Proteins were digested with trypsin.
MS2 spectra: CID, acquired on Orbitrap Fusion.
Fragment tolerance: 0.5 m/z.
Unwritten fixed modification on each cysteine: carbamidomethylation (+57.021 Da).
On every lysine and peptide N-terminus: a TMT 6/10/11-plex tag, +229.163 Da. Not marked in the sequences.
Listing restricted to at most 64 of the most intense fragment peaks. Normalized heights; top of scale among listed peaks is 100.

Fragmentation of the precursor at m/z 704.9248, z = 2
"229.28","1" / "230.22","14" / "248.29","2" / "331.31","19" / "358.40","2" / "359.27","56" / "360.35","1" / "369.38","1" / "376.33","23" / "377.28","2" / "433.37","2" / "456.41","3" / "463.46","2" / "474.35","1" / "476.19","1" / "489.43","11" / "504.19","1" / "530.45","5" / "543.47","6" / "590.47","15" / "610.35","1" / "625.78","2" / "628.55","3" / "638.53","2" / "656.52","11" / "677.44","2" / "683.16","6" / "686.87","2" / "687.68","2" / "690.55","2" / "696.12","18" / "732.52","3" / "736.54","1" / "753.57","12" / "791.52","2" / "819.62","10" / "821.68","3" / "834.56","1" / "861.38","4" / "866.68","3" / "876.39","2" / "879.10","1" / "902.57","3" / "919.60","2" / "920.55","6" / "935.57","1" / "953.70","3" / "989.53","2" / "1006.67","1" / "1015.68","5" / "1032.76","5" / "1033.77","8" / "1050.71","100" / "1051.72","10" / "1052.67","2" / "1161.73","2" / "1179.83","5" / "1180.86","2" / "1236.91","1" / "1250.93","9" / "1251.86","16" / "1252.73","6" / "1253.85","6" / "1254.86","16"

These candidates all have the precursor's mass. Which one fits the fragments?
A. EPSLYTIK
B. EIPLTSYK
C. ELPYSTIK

A, that is, EPSLYTIK.

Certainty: 0.99
Labelled peaks: a1 at 331.31 | b1 at 359.27 | b1 isotope at 360.35 | y1 at 376.33 | y1 isotope at 377.28 | b2 at 456.41 | y2 at 489.43 | b3 at 543.47 | y3 at 590.47 | b4 at 656.52 | p-H2O²⁺ at 696.12 | y4 at 753.57 | a5 at 791.52 | b5 at 819.62 | y5 at 866.68 | b6-H2O at 902.57 | b6 at 920.55 | y6 at 953.70 | b7-H2O at 1015.68 | y7-H2O at 1032.76 | y7 at 1050.71 | y7 isotope at 1051.72